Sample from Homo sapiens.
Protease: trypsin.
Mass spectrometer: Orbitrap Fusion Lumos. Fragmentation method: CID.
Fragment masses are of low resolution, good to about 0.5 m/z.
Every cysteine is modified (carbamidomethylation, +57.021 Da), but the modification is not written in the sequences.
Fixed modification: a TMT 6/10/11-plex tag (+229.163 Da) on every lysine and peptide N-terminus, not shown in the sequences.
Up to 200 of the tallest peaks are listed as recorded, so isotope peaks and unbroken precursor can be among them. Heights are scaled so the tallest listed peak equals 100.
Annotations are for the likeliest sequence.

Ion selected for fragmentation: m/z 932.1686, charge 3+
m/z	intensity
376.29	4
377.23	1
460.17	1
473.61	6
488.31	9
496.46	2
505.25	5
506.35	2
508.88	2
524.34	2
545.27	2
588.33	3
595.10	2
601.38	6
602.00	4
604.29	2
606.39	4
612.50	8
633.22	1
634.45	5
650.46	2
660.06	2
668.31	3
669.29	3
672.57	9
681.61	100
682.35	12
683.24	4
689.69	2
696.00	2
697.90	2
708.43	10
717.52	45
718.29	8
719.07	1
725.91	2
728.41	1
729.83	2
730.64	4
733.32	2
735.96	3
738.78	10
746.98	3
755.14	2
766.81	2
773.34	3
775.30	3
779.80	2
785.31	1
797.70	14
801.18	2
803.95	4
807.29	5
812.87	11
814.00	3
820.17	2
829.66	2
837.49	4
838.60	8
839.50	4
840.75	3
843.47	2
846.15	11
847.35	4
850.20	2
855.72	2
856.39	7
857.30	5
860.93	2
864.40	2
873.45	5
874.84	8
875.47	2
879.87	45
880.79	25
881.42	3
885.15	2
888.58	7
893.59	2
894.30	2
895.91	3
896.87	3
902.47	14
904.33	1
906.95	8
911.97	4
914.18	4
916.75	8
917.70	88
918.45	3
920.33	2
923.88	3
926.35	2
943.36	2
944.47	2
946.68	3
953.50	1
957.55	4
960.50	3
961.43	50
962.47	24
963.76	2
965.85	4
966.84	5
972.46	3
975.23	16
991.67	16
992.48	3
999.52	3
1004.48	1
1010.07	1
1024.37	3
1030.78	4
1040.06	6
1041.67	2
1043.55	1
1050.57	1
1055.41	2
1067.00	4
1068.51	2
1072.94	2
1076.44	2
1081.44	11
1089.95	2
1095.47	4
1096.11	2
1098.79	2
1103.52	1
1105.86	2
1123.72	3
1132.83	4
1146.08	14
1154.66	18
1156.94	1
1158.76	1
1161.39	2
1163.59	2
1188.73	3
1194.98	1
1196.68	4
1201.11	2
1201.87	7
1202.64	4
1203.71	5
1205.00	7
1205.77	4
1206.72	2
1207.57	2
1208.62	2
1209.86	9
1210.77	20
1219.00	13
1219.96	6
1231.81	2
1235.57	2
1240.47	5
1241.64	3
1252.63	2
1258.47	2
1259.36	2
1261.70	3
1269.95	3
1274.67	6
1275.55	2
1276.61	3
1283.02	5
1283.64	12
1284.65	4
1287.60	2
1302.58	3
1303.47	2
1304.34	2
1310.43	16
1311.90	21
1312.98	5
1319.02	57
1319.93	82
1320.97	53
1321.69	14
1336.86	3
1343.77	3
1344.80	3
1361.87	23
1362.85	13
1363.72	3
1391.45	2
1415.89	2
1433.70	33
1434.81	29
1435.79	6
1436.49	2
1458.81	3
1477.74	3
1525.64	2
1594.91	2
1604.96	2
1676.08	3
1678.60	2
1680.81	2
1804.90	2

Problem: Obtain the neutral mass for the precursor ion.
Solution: The neutral mass is 2793.484 Da, from (m/z − 1.00728) × 3.

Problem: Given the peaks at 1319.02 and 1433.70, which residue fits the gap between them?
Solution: For a gap of 114.68, the match is aspartate (D), with residue mass 115.03.

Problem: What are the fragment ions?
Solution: y1 at 376.29; y2 at 505.25; y3 at 634.45; y4 at 991.67; y6 at 1201.87; y7 at 1361.87; y7(2+) at 681.61; y8(2+) at 738.78; y9(2+) at 917.70; y9(3+) at 612.50; y10(2+) at 975.23; y14(2+) at 1219.00; y14(3+) at 812.87; b2 at 488.31; b6 at 961.43; b7 at 1319.02; b8 at 1433.70; b9(2+) at 797.70; b10(2+) at 846.15; b11(2+) at 902.47; b12(2+) at 1081.44; b13(2+) at 1146.08; y7-H2O(2+) at 672.57; b8-H2O(2+) at 708.43; b4 or b8(2+) at 717.52; y14-H2O(2+) or b14(2+) at 1209.86; y1 iso1 at 377.23; b6 iso1 at 962.47; y4 iso1 at 992.48; y7 iso1 at 1362.85; b8 iso1 at 1434.81

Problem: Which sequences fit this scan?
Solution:
1) EETQEDKDCPIKEEK (confident, 99%)

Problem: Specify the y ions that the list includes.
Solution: y1, y2, y3, y4, y6, y7, y8, y9, y10 and y14.

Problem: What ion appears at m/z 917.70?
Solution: m/z 917.70 represents y9(2+), namely the last 9 residues (KDCPIKEEK), charge 2+.

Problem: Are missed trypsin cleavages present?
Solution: Yes; the enzyme missed 2, after K7 and K12.